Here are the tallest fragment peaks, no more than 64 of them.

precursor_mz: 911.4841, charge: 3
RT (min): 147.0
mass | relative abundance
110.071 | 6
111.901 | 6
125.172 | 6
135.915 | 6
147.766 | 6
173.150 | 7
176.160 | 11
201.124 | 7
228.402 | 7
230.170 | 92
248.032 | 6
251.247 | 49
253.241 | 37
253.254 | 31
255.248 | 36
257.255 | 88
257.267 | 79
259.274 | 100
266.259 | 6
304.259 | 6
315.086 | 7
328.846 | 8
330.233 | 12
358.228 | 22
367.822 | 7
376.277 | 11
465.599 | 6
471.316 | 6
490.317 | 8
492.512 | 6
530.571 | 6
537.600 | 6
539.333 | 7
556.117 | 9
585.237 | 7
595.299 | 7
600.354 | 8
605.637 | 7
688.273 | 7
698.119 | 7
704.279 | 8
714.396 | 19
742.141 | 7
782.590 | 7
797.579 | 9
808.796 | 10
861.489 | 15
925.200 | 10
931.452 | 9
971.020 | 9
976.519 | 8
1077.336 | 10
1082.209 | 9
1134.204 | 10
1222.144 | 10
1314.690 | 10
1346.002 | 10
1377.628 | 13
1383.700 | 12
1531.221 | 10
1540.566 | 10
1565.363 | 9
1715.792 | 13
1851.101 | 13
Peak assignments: 376.28 is y1; 490.32 is y2; 861.49 is y5; 976.52 is y6; 358.23 is b1; 471.32 is b2; 600.35 is b3; 714.40 is b4; 330.23 is a1; 230.17 is cleaved tag
First choice: [TMT6plex]-QIENLESLDRDLTDEELNK[TMT6plex]
Est. probability: 0.90
Not ruled out: none found
Precursor mass error: +0.8 ppm
Explained intensity: 20%
Backbone bonds with an ion: 8 of 18
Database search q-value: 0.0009
Protein's organism: Mytilus galloprovincialis

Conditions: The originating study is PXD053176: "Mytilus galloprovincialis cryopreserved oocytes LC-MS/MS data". Sample species: Mytilus galloprovincialis. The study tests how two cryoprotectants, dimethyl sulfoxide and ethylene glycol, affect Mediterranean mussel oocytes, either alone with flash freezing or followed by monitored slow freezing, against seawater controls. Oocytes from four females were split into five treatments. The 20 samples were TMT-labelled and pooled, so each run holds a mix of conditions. Sample details: material: oocytes; multiplexed conditions: seawater control, DMSO 1.5 M, ethylene glycol 1.5 M, each cryoprotectant with flash freezing or monitored slow freezing; fraction: 3. Proteins were proteolysed with trypsin. Instrument of acquisition: LTQ Orbitrap Elite.